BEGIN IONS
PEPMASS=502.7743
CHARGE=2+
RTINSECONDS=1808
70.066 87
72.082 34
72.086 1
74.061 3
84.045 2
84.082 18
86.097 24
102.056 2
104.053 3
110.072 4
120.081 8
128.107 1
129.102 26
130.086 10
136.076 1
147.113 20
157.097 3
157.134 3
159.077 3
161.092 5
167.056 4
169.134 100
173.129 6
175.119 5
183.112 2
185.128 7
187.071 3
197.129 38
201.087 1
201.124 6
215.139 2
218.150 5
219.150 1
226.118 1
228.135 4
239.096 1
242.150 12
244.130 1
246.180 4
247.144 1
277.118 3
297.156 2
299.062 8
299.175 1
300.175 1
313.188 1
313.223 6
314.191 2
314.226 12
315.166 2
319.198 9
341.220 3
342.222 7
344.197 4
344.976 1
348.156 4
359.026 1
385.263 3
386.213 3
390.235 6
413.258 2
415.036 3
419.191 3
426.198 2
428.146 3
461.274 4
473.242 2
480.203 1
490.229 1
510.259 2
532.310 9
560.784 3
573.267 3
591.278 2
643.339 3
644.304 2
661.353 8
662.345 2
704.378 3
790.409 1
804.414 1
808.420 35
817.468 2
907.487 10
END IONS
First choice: PVFEAAATAK, confident
Mods: none; Molecular formula: C46H73N11O14; Calculated mass: 1003.5338 Da; Backbone bonds with an ion: 9 of 9; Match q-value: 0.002; Organism: Paracoccus denitrificans; Observed mass: 1003.534 Da; Residues the ladder does not order: none
Ion assignments: 169.134 a2+, 70.066 immonium P, 197.129 b2+, 808.420 y8+, 72.082 immonium V, 129.102 y1-H2O+, 147.113 y1+, 84.082 immonium K-NH3, 130.086 y1-NH3+, 907.487 y9+, 319.198 y3+, 532.310 y6+, 661.353 y7+, 120.081 immonium F, 201.124 y2-NH3+, 390.235 y4+, 218.150 y2+, 348.156 FEA internal, 461.274 y5+, 344.197 b3+, 277.118 FE internal, 643.339 y7-H2O+, 74.061 immonium T, 419.191 FEAA internal, 102.056 immonium E, 473.242 b4+, 315.166 AAAT internal, 84.045 immonium E-H2O, 201.087 EA internal, 790.409 y8-H2O+, 244.130 AAT internal, 247.144 VF internal, 226.118 AAT-H2O internal, 219.150 VF-CO internal

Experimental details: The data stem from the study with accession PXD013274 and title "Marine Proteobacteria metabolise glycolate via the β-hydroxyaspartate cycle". Sample from Paracoccus denitrificans PD1222. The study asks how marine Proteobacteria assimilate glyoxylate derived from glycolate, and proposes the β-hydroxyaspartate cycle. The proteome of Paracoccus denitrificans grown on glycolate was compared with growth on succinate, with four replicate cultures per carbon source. The sample: strain: PD1222; material: cells; time: mid-exponential phase; extract: SDS lysate, tryptic peptides (SP3). Protease: trypsin. Acquired on Q Exactive.